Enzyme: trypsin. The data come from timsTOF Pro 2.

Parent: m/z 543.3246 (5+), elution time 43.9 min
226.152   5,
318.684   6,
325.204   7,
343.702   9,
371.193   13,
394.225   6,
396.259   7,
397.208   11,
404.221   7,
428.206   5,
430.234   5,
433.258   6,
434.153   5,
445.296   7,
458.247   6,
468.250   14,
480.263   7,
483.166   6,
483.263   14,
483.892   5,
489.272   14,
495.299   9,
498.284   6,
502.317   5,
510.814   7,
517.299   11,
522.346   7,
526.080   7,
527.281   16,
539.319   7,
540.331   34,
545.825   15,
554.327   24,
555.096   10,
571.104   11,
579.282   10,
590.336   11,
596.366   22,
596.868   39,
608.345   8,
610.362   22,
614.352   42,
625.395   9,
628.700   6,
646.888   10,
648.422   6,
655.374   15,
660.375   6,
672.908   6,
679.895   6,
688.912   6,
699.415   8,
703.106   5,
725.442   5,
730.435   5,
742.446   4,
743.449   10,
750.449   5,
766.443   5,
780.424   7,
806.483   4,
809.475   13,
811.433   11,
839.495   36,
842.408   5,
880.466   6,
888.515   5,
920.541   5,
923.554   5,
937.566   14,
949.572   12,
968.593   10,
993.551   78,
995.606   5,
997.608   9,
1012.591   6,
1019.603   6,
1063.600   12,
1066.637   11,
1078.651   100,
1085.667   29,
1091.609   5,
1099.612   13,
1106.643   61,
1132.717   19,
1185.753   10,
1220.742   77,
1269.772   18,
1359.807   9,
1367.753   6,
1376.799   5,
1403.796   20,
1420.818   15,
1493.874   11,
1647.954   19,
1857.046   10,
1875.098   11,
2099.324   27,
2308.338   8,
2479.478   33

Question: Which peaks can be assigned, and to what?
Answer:
  325.20 b3
  371.19 internal IADA
  397.21 internal PIAD
  404.22 y4
  495.30 b5
  517.30 y5
  527.28 internal PSKDV
  610.36 b12²⁺
  614.35 y6
  646.89 y12-NH3²⁺
  655.37 internal PSKDVK
  742.45 y7
  766.44 b15²⁺
  809.48 b8
  839.50 y8
  888.52 b9-H2O
  937.57 b18²⁺
  949.57 y9-H2O
  993.55 b10
  1078.65 a11
  1106.64 b11
  1403.80 b14
  1493.87 y14
  1857.05 b18-NH3

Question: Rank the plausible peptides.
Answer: RPAVASARPSILPSKDVKPKPIADAK
Probability correct: 0.99

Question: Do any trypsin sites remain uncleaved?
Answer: Yes: after K15 (1 in all).

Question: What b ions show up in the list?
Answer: b3, b5, b8, b10, b11, b12, b14, b15 and b18.

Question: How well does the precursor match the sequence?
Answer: Calculated m/z: 543.3235; error: +2.1 ppm.